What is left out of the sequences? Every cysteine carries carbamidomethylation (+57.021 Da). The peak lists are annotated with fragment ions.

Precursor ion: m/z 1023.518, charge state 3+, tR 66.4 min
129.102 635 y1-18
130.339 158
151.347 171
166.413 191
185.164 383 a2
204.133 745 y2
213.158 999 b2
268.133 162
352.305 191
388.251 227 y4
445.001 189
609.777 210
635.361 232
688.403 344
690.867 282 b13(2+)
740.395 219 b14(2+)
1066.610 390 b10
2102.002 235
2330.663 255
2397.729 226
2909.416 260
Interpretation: VIVAEGDRIIEGQVLADGPATENGEM[Oxidation]ALGK
Match confidence: 0.60
Not ruled out: other [0.40]
Precursor neutral mass: 3067.532 Da

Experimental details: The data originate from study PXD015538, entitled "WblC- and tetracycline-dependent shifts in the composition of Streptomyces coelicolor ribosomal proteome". Origin (species): Streptomyces coelicolor A3(2). YEME cultures treated with 0.25 µg/ml tetracycline for 2 h; 70S ribosomes purified by sucrose gradient, urea denatured, reduced, alkylated, trypsin digested, C18 cleaned; nanoLC C18 100 min gradient, Q Exactive HCD, label-free quantification in MaxQuant. Experimental condition: strain: A3(2); material: 70S ribosome fraction; genotype: wild type; treatment: untreated. Proteins were digested with trypsin. MS2 spectra: HCD, acquired on Q Exactive.